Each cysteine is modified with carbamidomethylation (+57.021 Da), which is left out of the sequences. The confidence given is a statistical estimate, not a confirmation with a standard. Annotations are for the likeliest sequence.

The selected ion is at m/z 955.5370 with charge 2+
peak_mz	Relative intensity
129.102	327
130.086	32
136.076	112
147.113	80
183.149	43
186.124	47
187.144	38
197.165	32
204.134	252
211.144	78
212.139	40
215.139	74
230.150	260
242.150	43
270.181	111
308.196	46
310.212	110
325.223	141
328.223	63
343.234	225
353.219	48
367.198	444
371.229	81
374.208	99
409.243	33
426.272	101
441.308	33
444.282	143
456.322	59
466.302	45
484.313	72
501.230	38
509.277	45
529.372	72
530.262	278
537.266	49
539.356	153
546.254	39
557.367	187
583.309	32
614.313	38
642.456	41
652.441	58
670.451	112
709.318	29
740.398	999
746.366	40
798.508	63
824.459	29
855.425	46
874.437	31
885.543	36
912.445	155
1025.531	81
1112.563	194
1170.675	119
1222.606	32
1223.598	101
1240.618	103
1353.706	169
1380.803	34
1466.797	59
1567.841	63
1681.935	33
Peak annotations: 147.113 [y(1) +K], 204.134 [y(2) +G], 367.198 [y(3) +Y], 530.262 [y(4) +Y], 740.398 [y(6) +PL], 855.425 [y(7) +D], 912.445 [y(8) +G], 1025.531 [y(9) +L], 1112.563 [y(10) +S], 1240.618 [y(11) +Q], 1353.706 [y(12) +L], 1466.797 [y(13) +I], 1567.841 [y(14) +T], 230.150 [b(2) +TK], 343.234 [b(3) +L], 444.282 [b(4) +T], 557.367 [b(5) +I], 670.451 [b(6) +L], 798.508 [b(7) +Q], 885.543 [b(8) +S], 1170.675 [b(11) +LGD], 1380.803 [b(13) +PL], 129.102 [y(1)-18], 130.086 [y(1)-17], 186.124 [y(2)-18], 1222.606 [y(11)-18], 1223.598 [y(11)-17], 212.139 [b(2)-18], 325.223 [b(3)-18], 426.272 [b(4)-18], 539.356 [b(5)-18], 652.441 [b(6)-18], 529.372 [a(5)], 642.456 [a(6)], 183.149 [internal-PL-28], 187.144 [internal-LT-28], 211.144 [internal-PL], 215.139 [internal-LT], 242.150 [internal-LQ], 310.212 [internal-LTI-18], 328.223 [internal-LTI], 374.208 [internal-PLY], 441.308 [internal-LTIL], 136.076 [imm Y]
Rank 1: TKLTILQSLGDPLYYGK, 99%
Modified residues: none | Calculated monoisotopic mass: 1909.0561 Da | Precursor error: +1.8 ppm | Matched intensity: 86% | Bonds covered: 14 of 16 | Observed mass: 1909.059 Da | Residues whose order the peaks leave open: T1-K2, P12-L13

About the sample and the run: Sample conditions: run type: standard. Fragmentation technique: HCD. No biological sample was used; the peptides were synthesised.